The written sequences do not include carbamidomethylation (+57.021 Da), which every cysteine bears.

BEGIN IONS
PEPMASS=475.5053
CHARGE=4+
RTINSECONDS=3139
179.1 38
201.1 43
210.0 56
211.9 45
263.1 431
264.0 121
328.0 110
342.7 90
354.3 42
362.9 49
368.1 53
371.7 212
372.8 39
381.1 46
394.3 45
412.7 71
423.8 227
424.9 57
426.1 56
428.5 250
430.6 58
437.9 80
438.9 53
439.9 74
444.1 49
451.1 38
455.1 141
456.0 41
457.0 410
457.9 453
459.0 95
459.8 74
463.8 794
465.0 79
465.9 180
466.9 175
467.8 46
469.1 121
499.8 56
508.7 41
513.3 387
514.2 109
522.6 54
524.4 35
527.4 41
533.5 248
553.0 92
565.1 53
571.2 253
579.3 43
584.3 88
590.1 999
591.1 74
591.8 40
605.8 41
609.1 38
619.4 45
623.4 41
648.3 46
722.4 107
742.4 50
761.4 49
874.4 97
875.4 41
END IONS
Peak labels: y11^3+ (342.7); y8^2+ (371.7); y9^2+ (428.5); b8^2+ (437.9); y10^2+ (463.8); y11^2+ (513.3); y16^3+ (533.5); y18^3+ (590.1); y8 (742.4); b7 (761.4); b8 (874.4); b8 isotope (875.4)
Candidate sequences: {"MGLTDKDIVALSGGHSLGK": "confident, 99%"}
Modifications: none; Molecular formula: C81H139N23O27S; Precursor mass error: -0.6 ppm; Backbone bonds with an ion: 7 of 18; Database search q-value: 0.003; Precursor neutral mass: 1897.992 Da

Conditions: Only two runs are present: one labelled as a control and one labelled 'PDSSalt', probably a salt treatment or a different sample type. Digestion protease: trypsin. Ions fragmented via CID. Low-resolution MS/MS; allow 0.5 m/z on fragment masses.